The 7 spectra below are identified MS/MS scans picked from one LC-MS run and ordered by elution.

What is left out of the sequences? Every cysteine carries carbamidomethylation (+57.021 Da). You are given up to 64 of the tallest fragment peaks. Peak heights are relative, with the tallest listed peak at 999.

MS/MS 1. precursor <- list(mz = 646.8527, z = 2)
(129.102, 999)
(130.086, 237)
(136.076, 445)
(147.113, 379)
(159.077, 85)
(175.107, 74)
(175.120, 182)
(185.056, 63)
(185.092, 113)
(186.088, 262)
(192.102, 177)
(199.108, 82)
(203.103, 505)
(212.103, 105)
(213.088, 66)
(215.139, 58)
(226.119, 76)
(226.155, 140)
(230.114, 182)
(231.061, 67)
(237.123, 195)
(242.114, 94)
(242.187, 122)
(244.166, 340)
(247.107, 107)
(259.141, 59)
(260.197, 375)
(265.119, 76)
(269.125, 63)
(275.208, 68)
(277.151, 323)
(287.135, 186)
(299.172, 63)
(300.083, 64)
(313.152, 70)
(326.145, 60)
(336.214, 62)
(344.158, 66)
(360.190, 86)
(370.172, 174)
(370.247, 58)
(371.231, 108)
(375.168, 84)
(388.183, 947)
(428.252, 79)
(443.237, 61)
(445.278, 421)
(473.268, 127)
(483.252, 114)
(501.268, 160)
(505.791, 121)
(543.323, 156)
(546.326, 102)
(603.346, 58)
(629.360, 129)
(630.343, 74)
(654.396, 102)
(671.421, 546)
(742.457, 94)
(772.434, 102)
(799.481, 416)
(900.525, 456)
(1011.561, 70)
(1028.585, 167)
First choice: YTQTGAPTGIRK
Estimated probability: 98%
Alternatives: none in contention
Modifications: none
Calculated monoisotopic mass: 1291.6884 Da
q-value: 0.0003
Precursor neutral mass: 1291.691 Da
Peak labels:
(129.102, 999) [y1-H2O]
(130.086, 237) [y1-NH3]
(136.076, 445) [imm Y]
(147.113, 379) [y1]
(159.077, 85) [none]
(175.107, 74) [none]
(175.120, 182) [none]
(185.056, 63) [none]
(185.092, 113) [none]
(186.088, 262) [none]
(192.102, 177) [none]
(199.108, 82) [none]
(203.103, 505) [none]
(212.103, 105) [TGA-H2O internal]
(213.088, 66) [none]
(215.139, 58) [none]
(226.119, 76) [GAP internal]
(226.155, 140) [none]
(230.114, 182) [TGA internal]
(231.061, 67) [none]
(237.123, 195) [a2]
(242.114, 94) [none]
(242.187, 122) [none]
(244.166, 340) [none]
(247.107, 107) [b2-H2O]
(259.141, 59) [none]
(260.197, 375) [none]
(265.119, 76) [b2]
(269.125, 63) [QTG-H2O internal]
(275.208, 68) [none]
(277.151, 323) [none]
(287.135, 186) [QTG internal]
(299.172, 63) [none]
(300.083, 64) [none]
(313.152, 70) [none]
(326.145, 60) [none]
(336.214, 62) [y6++]
(344.158, 66) [none]
(360.190, 86) [none]
(370.172, 174) [none]
(370.247, 58) [none]
(371.231, 108) [none]
(375.168, 84) [b3-H2O]
(388.183, 947) [TQTG internal]
(428.252, 79) [none]
(443.237, 61) [none]
(445.278, 421) [none]
(473.268, 127) [none]
(483.252, 114) [none]
(501.268, 160) [none]
(505.791, 121) [y10-H2O++]
(543.323, 156) [none]
(546.326, 102) [none]
(603.346, 58) [none]
(629.360, 129) [none]
(630.343, 74) [none]
(654.396, 102) [y6-NH3]
(671.421, 546) [y6]
(742.457, 94) [y7]
(772.434, 102) [none]
(799.481, 416) [y8]
(900.525, 456) [y9]
(1011.561, 70) [y10-NH3]
(1028.585, 167) [y10]

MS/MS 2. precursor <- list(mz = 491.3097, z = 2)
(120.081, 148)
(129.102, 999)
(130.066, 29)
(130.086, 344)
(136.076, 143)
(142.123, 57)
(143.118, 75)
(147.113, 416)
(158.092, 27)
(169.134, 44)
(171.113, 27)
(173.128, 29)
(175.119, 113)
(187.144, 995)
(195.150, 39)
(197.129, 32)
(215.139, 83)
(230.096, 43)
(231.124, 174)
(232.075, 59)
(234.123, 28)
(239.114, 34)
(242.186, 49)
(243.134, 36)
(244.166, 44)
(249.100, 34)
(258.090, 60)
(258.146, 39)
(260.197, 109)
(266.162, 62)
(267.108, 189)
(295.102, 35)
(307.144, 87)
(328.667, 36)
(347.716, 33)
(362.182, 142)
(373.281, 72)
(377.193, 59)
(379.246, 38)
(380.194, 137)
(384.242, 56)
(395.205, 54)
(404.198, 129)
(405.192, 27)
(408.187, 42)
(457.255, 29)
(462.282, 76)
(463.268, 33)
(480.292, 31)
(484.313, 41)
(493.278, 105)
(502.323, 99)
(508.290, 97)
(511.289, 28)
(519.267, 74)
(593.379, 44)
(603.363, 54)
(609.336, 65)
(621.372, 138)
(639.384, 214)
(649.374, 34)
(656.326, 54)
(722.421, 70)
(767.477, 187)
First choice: TIKHELLK
Estimated probability: 99%
Alternatives: none in contention
Modifications: none
Calculated monoisotopic mass: 980.6019 Da
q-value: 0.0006
Precursor neutral mass: 980.605 Da
Peak labels:
(120.081, 148) [none]
(129.102, 999) [y1-H2O]
(130.066, 29) [none]
(130.086, 344) [y1-NH3]
(136.076, 143) [none]
(142.123, 57) [none]
(143.118, 75) [none]
(147.113, 416) [y1]
(158.092, 27) [none]
(169.134, 44) [none]
(171.113, 27) [none]
(173.128, 29) [none]
(175.119, 113) [none]
(187.144, 995) [a2]
(195.150, 39) [none]
(197.129, 32) [b2-H2O]
(215.139, 83) [b2]
(230.096, 43) [none]
(231.124, 174) [none]
(232.075, 59) [none]
(234.123, 28) [none]
(239.114, 34) [HE-CO internal]
(242.186, 49) [y2-H2O]
(243.134, 36) [EL internal]
(244.166, 44) [none]
(249.100, 34) [HE-H2O internal]
(258.090, 60) [none]
(258.146, 39) [none]
(260.197, 109) [y2]
(266.162, 62) [KH internal]
(267.108, 189) [HE internal]
(295.102, 35) [none]
(307.144, 87) [none]
(328.667, 36) [none]
(347.716, 33) [none]
(362.182, 142) [HEL-H2O internal]
(373.281, 72) [y3]
(377.193, 59) [KHE-H2O internal]
(379.246, 38) [IKH internal]
(380.194, 137) [HEL internal]
(384.242, 56) [y6++]
(395.205, 54) [KHE internal]
(404.198, 129) [none]
(405.192, 27) [none]
(408.187, 42) [none]
(457.255, 29) [none]
(462.282, 76) [b4-H2O]
(463.268, 33) [b4-NH3]
(480.292, 31) [b4]
(484.313, 41) [y4-H2O]
(493.278, 105) [HELL internal]
(502.323, 99) [y4]
(508.290, 97) [IKHE internal]
(511.289, 28) [none]
(519.267, 74) [none]
(593.379, 44) [none]
(603.363, 54) [none]
(609.336, 65) [b5]
(621.372, 138) [y5-H2O]
(639.384, 214) [y5]
(649.374, 34) [none]
(656.326, 54) [none]
(722.421, 70) [b6]
(767.477, 187) [y6]

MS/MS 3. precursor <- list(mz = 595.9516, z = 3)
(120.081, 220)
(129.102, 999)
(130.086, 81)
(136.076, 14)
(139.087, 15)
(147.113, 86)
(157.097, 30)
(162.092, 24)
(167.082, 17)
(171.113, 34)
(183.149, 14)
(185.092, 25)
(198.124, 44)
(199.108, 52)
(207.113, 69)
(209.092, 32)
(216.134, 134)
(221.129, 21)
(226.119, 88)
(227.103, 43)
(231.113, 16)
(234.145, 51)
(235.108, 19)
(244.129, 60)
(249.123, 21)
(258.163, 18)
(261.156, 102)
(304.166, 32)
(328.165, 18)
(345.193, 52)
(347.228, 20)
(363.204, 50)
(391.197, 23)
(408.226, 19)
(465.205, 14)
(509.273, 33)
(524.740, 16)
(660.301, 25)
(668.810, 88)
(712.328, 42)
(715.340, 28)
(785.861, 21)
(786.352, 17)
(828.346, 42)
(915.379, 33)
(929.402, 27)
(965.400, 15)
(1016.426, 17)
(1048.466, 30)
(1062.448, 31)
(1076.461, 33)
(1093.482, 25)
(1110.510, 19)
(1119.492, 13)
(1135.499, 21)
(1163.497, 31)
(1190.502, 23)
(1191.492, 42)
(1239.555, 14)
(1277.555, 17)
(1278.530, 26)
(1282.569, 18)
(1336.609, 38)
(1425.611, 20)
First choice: SKFSPENTRDDTFNK
Estimated probability: 99%
Alternatives: none in contention
Modifications: none
Calculated monoisotopic mass: 1784.8329 Da
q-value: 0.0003
Precursor neutral mass: 1784.833 Da
Peak labels:
(120.081, 220) [imm F]
(129.102, 999) [y1-H2O]
(130.086, 81) [y1-NH3]
(136.076, 14) [none]
(139.087, 15) [none]
(147.113, 86) [y1]
(157.097, 30) [none]
(162.092, 24) [none]
(167.082, 17) [none]
(171.113, 34) [none]
(183.149, 14) [none]
(185.092, 25) [none]
(198.124, 44) [b2-H2O]
(199.108, 52) [b2-NH3]
(207.113, 69) [none]
(209.092, 32) [none]
(216.134, 134) [b2]
(221.129, 21) [none]
(226.119, 88) [none]
(227.103, 43) [none]
(231.113, 16) [none]
(234.145, 51) [none]
(235.108, 19) [none]
(244.129, 60) [y2-NH3]
(249.123, 21) [none]
(258.163, 18) [none]
(261.156, 102) [y2]
(304.166, 32) [none]
(328.165, 18) [none]
(345.193, 52) [b3-H2O]
(347.228, 20) [none]
(363.204, 50) [b3]
(391.197, 23) [y3-NH3]
(408.226, 19) [y3]
(465.205, 14) [none]
(509.273, 33) [y4]
(524.740, 16) [none]
(660.301, 25) [y11-NH3++]
(668.810, 88) [y11++]
(712.328, 42) [y12++]
(715.340, 28) [none]
(785.861, 21) [y13++]
(786.352, 17) [none]
(828.346, 42) [none]
(915.379, 33) [none]
(929.402, 27) [none]
(965.400, 15) [none]
(1016.426, 17) [none]
(1048.466, 30) [none]
(1062.448, 31) [none]
(1076.461, 33) [none]
(1093.482, 25) [y9-NH3]
(1110.510, 19) [y9]
(1119.492, 13) [none]
(1135.499, 21) [none]
(1163.497, 31) [none]
(1190.502, 23) [none]
(1191.492, 42) [none]
(1239.555, 14) [y10]
(1277.555, 17) [none]
(1278.530, 26) [none]
(1282.569, 18) [none]
(1336.609, 38) [y11]
(1425.611, 20) [none]

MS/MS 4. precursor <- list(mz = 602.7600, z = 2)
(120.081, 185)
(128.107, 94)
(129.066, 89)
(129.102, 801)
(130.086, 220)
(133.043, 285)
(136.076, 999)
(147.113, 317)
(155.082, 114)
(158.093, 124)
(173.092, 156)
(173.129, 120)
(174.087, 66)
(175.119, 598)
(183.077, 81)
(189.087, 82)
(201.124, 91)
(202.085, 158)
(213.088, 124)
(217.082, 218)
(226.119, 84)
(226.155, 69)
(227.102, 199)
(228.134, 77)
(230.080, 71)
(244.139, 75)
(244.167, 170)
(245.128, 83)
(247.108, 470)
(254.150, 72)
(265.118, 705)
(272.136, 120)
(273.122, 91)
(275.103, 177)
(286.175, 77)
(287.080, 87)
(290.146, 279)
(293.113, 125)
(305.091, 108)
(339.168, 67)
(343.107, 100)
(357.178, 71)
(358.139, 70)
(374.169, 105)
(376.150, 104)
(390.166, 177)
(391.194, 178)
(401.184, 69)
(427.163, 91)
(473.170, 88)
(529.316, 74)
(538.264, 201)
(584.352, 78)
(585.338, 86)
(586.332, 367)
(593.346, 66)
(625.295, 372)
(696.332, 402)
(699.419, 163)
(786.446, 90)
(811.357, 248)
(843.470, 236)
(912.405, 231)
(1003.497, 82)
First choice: EYTDASFTDR
Estimated probability: 99%
Alternatives: none in contention
Modifications: none
Calculated monoisotopic mass: 1203.5044 Da
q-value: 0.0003
Precursor neutral mass: 1203.505 Da
Peak labels:
(120.081, 185) [imm F]
(128.107, 94) [none]
(129.066, 89) [none]
(129.102, 801) [none]
(130.086, 220) [none]
(133.043, 285) [none]
(136.076, 999) [imm Y]
(147.113, 317) [none]
(155.082, 114) [none]
(158.093, 124) [y1-NH3]
(173.092, 156) [none]
(173.129, 120) [none]
(174.087, 66) [none]
(175.119, 598) [y1]
(183.077, 81) [none]
(189.087, 82) [TD-CO internal]
(201.124, 91) [none]
(202.085, 158) [none]
(213.088, 124) [none]
(217.082, 218) [TD internal]
(226.119, 84) [none]
(226.155, 69) [none]
(227.102, 199) [none]
(228.134, 77) [none]
(230.080, 71) [none]
(244.139, 75) [none]
(244.167, 170) [none]
(245.128, 83) [none]
(247.108, 470) [none]
(254.150, 72) [none]
(265.118, 705) [a2]
(272.136, 120) [y2-H2O]
(273.122, 91) [y2-NH3]
(275.103, 177) [b2-H2O]
(286.175, 77) [none]
(287.080, 87) [none]
(290.146, 279) [y2]
(293.113, 125) [b2]
(305.091, 108) [none]
(339.168, 67) [none]
(343.107, 100) [none]
(357.178, 71) [none]
(358.139, 70) [none]
(374.169, 105) [y3-NH3]
(376.150, 104) [b3-H2O]
(390.166, 177) [none]
(391.194, 178) [y3]
(401.184, 69) [none]
(427.163, 91) [none]
(473.170, 88) [none]
(529.316, 74) [none]
(538.264, 201) [y4]
(584.352, 78) [none]
(585.338, 86) [none]
(586.332, 367) [none]
(593.346, 66) [none]
(625.295, 372) [y5]
(696.332, 402) [y6]
(699.419, 163) [none]
(786.446, 90) [none]
(811.357, 248) [y7]
(843.470, 236) [none]
(912.405, 231) [y8]
(1003.497, 82) [none]

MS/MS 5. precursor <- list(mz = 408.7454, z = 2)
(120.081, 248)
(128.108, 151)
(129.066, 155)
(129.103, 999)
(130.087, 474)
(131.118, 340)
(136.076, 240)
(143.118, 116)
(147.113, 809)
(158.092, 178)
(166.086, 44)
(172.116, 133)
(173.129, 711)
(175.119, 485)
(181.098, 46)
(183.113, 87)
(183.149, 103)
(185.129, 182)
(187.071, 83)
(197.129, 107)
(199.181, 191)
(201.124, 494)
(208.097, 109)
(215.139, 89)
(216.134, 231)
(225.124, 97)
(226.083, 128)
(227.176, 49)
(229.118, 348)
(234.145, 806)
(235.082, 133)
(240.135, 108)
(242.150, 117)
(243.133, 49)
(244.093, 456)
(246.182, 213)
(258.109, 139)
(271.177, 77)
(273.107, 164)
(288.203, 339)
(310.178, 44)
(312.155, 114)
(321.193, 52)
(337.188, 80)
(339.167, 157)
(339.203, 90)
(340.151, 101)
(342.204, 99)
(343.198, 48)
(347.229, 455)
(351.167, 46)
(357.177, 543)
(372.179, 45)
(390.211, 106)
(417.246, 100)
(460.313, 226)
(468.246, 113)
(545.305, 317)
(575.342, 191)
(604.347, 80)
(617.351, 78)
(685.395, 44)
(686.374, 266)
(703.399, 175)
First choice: IQDILSK
Estimated probability: 95%
Alternatives: none in contention
Modifications: none
Calculated monoisotopic mass: 815.4753 Da
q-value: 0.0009
Precursor neutral mass: 815.476 Da
Peak labels:
(120.081, 248) [none]
(128.108, 151) [none]
(129.066, 155) [none]
(129.103, 999) [y1-H2O]
(130.087, 474) [y1-NH3]
(131.118, 340) [none]
(136.076, 240) [none]
(143.118, 116) [none]
(147.113, 809) [y1]
(158.092, 178) [none]
(166.086, 44) [none]
(172.116, 133) [none]
(173.129, 711) [none]
(175.119, 485) [none]
(181.098, 46) [none]
(183.113, 87) [none]
(183.149, 103) [none]
(185.129, 182) [none]
(187.071, 83) [none]
(197.129, 107) [none]
(199.181, 191) [none]
(201.124, 494) [none]
(208.097, 109) [none]
(215.139, 89) [none]
(216.134, 231) [y2-H2O]
(225.124, 97) [b2-NH3]
(226.083, 128) [none]
(227.176, 49) [none]
(229.118, 348) [none]
(234.145, 806) [y2]
(235.082, 133) [none]
(240.135, 108) [none]
(242.150, 117) [b2]
(243.133, 49) [none]
(244.093, 456) [none]
(246.182, 213) [none]
(258.109, 139) [none]
(271.177, 77) [none]
(273.107, 164) [none]
(288.203, 339) [none]
(310.178, 44) [none]
(312.155, 114) [none]
(321.193, 52) [none]
(337.188, 80) [none]
(339.167, 157) [b3-H2O]
(339.203, 90) [none]
(340.151, 101) [b3-NH3]
(342.204, 99) [DIL internal]
(343.198, 48) [y6-H2O++]
(347.229, 455) [y3]
(351.167, 46) [none]
(357.177, 543) [b3]
(372.179, 45) [none]
(390.211, 106) [none]
(417.246, 100) [none]
(460.313, 226) [y4]
(468.246, 113) [none]
(545.305, 317) [none]
(575.342, 191) [y5]
(604.347, 80) [none]
(617.351, 78) [none]
(685.395, 44) [y6-H2O]
(686.374, 266) [y6-NH3]
(703.399, 175) [y6]

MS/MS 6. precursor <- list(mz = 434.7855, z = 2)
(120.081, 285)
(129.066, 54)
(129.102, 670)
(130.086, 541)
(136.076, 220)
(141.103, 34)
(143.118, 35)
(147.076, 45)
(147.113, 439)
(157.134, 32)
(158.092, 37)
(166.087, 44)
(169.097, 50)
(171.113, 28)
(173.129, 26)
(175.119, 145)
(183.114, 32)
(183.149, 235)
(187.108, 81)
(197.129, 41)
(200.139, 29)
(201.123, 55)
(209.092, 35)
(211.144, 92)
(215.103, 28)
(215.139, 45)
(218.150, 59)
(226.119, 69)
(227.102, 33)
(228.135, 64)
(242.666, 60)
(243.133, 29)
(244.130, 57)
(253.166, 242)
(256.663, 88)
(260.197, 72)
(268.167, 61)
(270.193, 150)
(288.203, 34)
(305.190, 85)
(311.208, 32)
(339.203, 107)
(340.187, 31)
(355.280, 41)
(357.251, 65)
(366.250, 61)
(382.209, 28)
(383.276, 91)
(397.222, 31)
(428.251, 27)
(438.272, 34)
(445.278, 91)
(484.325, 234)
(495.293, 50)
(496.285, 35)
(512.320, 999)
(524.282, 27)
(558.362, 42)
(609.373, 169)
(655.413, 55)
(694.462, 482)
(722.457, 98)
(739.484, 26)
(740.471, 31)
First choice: LRLEPLK
Estimated probability: 95%
Alternatives: none in contention
Modifications: none
Calculated monoisotopic mass: 867.5542 Da
Precursor neutral mass: 867.556 Da
Peak labels:
(120.081, 285) [none]
(129.066, 54) [none]
(129.102, 670) [y1-H2O]
(130.086, 541) [y1-NH3]
(136.076, 220) [none]
(141.103, 34) [none]
(143.118, 35) [none]
(147.076, 45) [none]
(147.113, 439) [y1]
(157.134, 32) [none]
(158.092, 37) [none]
(166.087, 44) [none]
(169.097, 50) [none]
(171.113, 28) [none]
(173.129, 26) [none]
(175.119, 145) [none]
(183.114, 32) [none]
(183.149, 235) [PL-CO internal]
(187.108, 81) [none]
(197.129, 41) [none]
(200.139, 29) [none]
(201.123, 55) [none]
(209.092, 35) [EP-H2O internal]
(211.144, 92) [PL internal]
(215.103, 28) [none]
(215.139, 45) [LE-CO internal]
(218.150, 59) [none]
(226.119, 69) [none]
(227.102, 33) [EP internal]
(228.135, 64) [none]
(242.666, 60) [none]
(243.133, 29) [LE internal]
(244.130, 57) [none]
(253.166, 242) [b2-NH3]
(256.663, 88) [b4++]
(260.197, 72) [y2]
(268.167, 61) [none]
(270.193, 150) [b2]
(288.203, 34) [none]
(305.190, 85) [b5++]
(311.208, 32) [none]
(339.203, 107) [none]
(340.187, 31) [LEP internal]
(355.280, 41) [a3]
(357.251, 65) [y3]
(366.250, 61) [b3-NH3]
(382.209, 28) [none]
(383.276, 91) [b3]
(397.222, 31) [none]
(428.251, 27) [none]
(438.272, 34) [none]
(445.278, 91) [none]
(484.325, 234) [a4]
(495.293, 50) [b4-NH3]
(496.285, 35) [RLEP internal]
(512.320, 999) [b4]
(524.282, 27) [none]
(558.362, 42) [none]
(609.373, 169) [b5]
(655.413, 55) [none]
(694.462, 482) [a6]
(722.457, 98) [b6]
(739.484, 26) [none]
(740.471, 31) [none]

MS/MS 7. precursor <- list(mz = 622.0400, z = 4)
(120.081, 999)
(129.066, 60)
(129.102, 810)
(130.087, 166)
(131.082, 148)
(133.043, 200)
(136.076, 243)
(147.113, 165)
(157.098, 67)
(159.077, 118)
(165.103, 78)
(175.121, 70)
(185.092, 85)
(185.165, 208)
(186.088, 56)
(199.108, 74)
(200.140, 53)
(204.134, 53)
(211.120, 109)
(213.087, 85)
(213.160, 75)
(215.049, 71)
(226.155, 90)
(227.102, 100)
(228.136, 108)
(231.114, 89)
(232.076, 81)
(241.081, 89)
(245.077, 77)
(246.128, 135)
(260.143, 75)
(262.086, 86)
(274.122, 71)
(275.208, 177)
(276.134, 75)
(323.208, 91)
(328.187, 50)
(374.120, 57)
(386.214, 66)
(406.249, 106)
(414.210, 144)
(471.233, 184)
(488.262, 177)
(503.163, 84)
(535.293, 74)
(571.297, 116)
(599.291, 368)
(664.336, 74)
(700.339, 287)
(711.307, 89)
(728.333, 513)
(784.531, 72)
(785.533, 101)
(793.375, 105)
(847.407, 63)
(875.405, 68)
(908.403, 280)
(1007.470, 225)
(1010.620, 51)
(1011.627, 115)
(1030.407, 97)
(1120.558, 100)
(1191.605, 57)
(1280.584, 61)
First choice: ARGEGQEFQTTCLVDEEEMKK
Estimated probability: 99%
Alternatives: none in contention
Modifications: only the fixed ones
Calculated monoisotopic mass: 2484.1261 Da
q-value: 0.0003
Precursor neutral mass: 2484.131 Da
Peak labels:
(120.081, 999) [imm F]
(129.066, 60) [none]
(129.102, 810) [y1-H2O]
(130.087, 166) [y1-NH3]
(131.082, 148) [none]
(133.043, 200) [imm C(cam)]
(136.076, 243) [none]
(147.113, 165) [y1]
(157.098, 67) [none]
(159.077, 118) [none]
(165.103, 78) [none]
(175.121, 70) [none]
(185.092, 85) [none]
(185.165, 208) [LV-CO internal]
(186.088, 56) [GQ internal]
(199.108, 74) [none]
(200.140, 53) [none]
(204.134, 53) [none]
(211.120, 109) [b2-NH3]
(213.087, 85) [none]
(213.160, 75) [LV internal]
(215.049, 71) [none]
(226.155, 90) [none]
(227.102, 100) [none]
(228.136, 108) [none]
(231.114, 89) [none]
(232.076, 81) [none]
(241.081, 89) [none]
(245.077, 77) [DE internal]
(246.128, 135) [CL-CO internal]
(260.143, 75) [MK internal]
(262.086, 86) [TC internal]
(274.122, 71) [CL internal]
(275.208, 177) [y2]
(276.134, 75) [FQ internal]
(323.208, 91) [none]
(328.187, 50) [LVD internal]
(374.120, 57) [DEE internal]
(386.214, 66) [a4]
(406.249, 106) [y3]
(414.210, 144) [b4]
(471.233, 184) [b5]
(488.262, 177) [none]
(503.163, 84) [DEEE internal]
(535.293, 74) [y4]
(571.297, 116) [a6]
(599.291, 368) [b6]
(664.336, 74) [y5]
(700.339, 287) [a7]
(711.307, 89) [b7-NH3]
(728.333, 513) [b7]
(784.531, 72) [none]
(785.533, 101) [none]
(793.375, 105) [y6]
(847.407, 63) [a8]
(875.405, 68) [b8]
(908.403, 280) [y7]
(1007.470, 225) [y8]
(1010.620, 51) [none]
(1011.627, 115) [none]
(1030.407, 97) [none]
(1120.558, 100) [y9]
(1191.605, 57) [none]
(1280.584, 61) [y10]

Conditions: Digestion: trypsin. Acquisition: HCD on Q Exactive.